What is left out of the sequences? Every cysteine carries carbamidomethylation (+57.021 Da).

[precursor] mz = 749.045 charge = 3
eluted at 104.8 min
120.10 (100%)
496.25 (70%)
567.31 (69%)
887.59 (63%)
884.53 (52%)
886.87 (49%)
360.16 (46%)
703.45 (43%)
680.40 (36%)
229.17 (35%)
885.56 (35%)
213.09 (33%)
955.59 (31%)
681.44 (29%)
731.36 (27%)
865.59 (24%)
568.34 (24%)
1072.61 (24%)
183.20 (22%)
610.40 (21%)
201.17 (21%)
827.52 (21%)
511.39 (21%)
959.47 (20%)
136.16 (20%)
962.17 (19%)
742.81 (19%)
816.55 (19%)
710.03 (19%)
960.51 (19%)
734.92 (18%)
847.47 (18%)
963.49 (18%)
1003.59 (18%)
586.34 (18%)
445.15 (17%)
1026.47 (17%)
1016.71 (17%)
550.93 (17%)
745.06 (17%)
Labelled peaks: {"imm F": 120.10, "imm Y": 136.16, "a2": 201.17, "b2": 229.17, "y4": 496.25, "y5": 567.31, "y5 M+1": 568.34, "b12++": 610.40, "y6": 680.40, "b15++": 710.03, "y7": 827.52, "y8": 884.53, "y8 M+1": 885.56, "y9": 955.59, "b10": 959.47, "y10": 1026.47, "b11": 1072.61}
Top candidate: EVIDTTGAGDLFAAGFLAGYTR
How sure: highly likely
Modifications: none; Elemental formula: C101H153N25O33; Monoisotopic mass: 2244.1063 Da; Explained intensity: 51%; Bond coverage: 10 of 21; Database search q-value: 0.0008; From protein: Adenosine kinase (BK022_13395, A0A1S1P509); Precursor neutral mass: 2244.113 Da; Residues whose order the peaks leave open: E1-V2, I3-D10, G19-R22

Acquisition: The sample originates from Methylorubrum extorquens PA1. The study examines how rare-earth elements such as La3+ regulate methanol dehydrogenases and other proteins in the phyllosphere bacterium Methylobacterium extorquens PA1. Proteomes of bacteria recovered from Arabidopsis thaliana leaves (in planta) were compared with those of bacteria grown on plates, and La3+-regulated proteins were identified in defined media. Sample conditions: strain: PA1; material: bacterial cells. enzyme=trypsin. Note that the data were acquired on Orbitrap Fusion with HCD fragmentation. Fragment tolerance: 0.5 m/z.